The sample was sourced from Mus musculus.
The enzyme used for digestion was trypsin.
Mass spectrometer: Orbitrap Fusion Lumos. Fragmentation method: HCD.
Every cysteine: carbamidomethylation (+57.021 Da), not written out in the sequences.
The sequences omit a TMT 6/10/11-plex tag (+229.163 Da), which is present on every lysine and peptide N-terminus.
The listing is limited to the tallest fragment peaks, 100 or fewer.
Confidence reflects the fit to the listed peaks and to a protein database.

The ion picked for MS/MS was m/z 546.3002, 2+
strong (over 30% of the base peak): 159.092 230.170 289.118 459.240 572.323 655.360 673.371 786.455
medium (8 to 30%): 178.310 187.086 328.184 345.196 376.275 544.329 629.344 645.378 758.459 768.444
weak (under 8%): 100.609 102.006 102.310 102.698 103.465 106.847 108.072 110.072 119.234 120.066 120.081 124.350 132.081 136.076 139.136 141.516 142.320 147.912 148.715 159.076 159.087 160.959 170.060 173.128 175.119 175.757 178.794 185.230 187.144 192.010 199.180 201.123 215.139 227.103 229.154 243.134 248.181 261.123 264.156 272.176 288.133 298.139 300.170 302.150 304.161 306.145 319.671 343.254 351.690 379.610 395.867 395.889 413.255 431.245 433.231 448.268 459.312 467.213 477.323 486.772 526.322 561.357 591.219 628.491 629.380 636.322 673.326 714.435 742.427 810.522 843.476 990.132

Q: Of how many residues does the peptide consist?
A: The peptide has 7 residues.

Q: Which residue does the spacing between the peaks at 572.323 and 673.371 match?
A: The spacing of 101.048 matches threonine (T), whose residue mass is 101.048.

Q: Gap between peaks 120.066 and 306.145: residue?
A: The two peaks differ by 186.079; this matches tryptophan (W), residue mass 186.079.

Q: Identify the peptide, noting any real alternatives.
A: DNLTLWT (prob. 0.98)

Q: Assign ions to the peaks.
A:
ion	m/z
y1	120.066
imm(W)	159.092
internal-LT-28	187.144
internal-LT	215.139
whole tag	230.170
internal-LW-28	272.176
y2-18	288.133
internal-LW	300.170
y2	306.145
b1	345.196
a2	431.245
b2	459.240
a3	544.329
b3	572.323
a4	645.378
b4-18	655.360
b4	673.371
a5	758.459
b5-18	768.444
b5	786.455

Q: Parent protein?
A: 14-3-3 protein eta (Ywhah, P68510), residues 228 to 234; it is shared, with other genes numbering 6.

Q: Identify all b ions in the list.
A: b1, b2, b3, b4 and b5.